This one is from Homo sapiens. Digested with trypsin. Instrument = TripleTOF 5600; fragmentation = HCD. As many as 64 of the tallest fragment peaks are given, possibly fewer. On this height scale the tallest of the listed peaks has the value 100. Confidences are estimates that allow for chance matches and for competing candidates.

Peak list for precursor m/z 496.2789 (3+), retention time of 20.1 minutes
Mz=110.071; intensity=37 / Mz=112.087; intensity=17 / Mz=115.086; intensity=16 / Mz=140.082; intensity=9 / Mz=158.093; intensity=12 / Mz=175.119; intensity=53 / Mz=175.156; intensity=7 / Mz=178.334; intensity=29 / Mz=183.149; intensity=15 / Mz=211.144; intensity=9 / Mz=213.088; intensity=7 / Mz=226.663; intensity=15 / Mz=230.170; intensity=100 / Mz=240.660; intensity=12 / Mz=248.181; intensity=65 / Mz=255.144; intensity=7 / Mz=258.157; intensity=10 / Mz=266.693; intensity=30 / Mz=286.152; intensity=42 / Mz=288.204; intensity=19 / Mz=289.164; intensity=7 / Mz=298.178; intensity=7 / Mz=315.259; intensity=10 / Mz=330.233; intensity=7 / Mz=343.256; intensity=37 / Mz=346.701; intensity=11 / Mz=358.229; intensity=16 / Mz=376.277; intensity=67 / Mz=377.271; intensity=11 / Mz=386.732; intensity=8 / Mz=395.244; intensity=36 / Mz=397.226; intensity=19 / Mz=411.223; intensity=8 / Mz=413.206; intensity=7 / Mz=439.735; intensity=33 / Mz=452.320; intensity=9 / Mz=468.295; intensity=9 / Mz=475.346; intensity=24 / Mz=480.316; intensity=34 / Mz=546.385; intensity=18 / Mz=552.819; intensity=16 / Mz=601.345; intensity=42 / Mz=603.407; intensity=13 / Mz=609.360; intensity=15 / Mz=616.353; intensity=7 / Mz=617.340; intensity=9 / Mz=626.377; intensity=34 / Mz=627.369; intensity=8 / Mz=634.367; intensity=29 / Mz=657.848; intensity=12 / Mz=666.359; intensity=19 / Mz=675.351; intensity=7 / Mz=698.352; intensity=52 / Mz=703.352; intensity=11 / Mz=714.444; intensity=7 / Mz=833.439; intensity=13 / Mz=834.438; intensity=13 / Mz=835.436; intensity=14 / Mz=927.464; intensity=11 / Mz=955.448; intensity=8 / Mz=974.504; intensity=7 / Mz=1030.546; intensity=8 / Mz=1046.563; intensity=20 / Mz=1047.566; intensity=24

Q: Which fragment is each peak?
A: 175.119 is y(1), 266.693 is y(2)^2, 395.244 is y(4)^2, 552.819 is y(7)^2, 601.345 is y(8)^2, 286.152 is b(2), 698.352 is b(6), 955.448 is b(8), 158.093 is y(1)-NH3, 386.732 is y(4)-NH3^2, 974.504 is y(6)-NH3, 258.157 is a(2), 298.178 is int. PLS, 413.206 is int. PLSD, 112.087 is imm. R-NH3, 230.170 is whole tag

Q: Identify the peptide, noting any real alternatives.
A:
1) (ac)-SRPLSDQEK(tmt)R	0.95

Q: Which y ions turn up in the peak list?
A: y1, y2, y4, y7 and y8.

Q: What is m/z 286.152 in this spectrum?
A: The ion observed at m/z 286.152 is b(2). It represents the first 2 residues (SR), charge 1+.